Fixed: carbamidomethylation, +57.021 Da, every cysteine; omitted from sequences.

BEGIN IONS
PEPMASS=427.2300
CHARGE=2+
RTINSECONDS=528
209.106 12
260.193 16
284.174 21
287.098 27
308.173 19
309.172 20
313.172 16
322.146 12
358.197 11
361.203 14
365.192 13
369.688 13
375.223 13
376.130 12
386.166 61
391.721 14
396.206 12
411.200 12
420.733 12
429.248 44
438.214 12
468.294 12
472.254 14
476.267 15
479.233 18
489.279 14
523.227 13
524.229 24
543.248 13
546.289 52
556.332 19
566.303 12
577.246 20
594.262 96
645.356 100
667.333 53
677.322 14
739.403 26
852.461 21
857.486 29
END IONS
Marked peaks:
b(2): 209.106
y(2): 260.193
internal GND: 287.098
b(3): 308.173
y(3)-NH3: 358.197
b(4): 365.192
y(3): 375.223
internal VGND: 386.166
b(5): 479.233
y(5): 546.289
b(6)-NH3: 577.246
b(6): 594.262
y(6): 645.356
Best match: AHVGNDIK
Posterior probability: 0.95
Modifications: none; Precursor mass error: +0.1 ppm; Matched intensity: 48%; Bonds covered: 5 of 7; Source protein: OmpW family outer membrane cation channel (ompW, A0A0H3C811); Taxon: Caulobacter vibrioides; Precursor neutral mass: 852.445 Da

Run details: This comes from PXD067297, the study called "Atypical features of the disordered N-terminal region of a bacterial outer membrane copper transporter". This one is from Caulobacter vibrioides NA1000. Sample details: strain: NA1000; medium: PYE. Digested with trypsin. The instrument in this experiment was timsTOF Pro.